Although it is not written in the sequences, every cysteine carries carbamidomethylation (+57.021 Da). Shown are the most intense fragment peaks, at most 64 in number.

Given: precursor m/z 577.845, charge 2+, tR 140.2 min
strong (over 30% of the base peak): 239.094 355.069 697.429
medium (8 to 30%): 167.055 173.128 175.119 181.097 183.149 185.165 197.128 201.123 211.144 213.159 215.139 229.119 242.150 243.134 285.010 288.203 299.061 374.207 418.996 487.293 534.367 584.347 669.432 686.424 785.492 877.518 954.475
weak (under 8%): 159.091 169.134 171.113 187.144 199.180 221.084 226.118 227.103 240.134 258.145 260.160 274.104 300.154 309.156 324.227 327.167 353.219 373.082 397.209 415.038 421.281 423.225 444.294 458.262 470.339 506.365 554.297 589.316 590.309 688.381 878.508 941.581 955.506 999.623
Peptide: LPLPLYPTQI - 0.99
Theoretical neutral mass: 1153.6747 Da
Backbone bonds with an ion: 6 of 9
Organism: Aquifex aeolicus
Observed mass: 1153.675 Da
Termini: one end was not made by the enzyme
Annotated peaks: {"a2": 183.149, "b2": 211.144, "y2-H2O": 242.150, "y2-NH3": 243.134, "y2": 260.160, "b3": 324.227, "b4": 421.281, "y4": 458.262, "b5": 534.367, "a6": 669.432, "b6": 697.429, "b8-H2O": 877.518}

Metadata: The biological source of the sample is Aquifex aeolicus. Experimental condition: strain: VF5; material: cells; medium: SME mineral medium with thiosulfate under H2/CO2; time: late exponential phase; extract: total protein extract (5% SDS), S-Trap digestion. The sample was digested using trypsin. Fragment spectra were generated by HCD and measured on Q Exactive.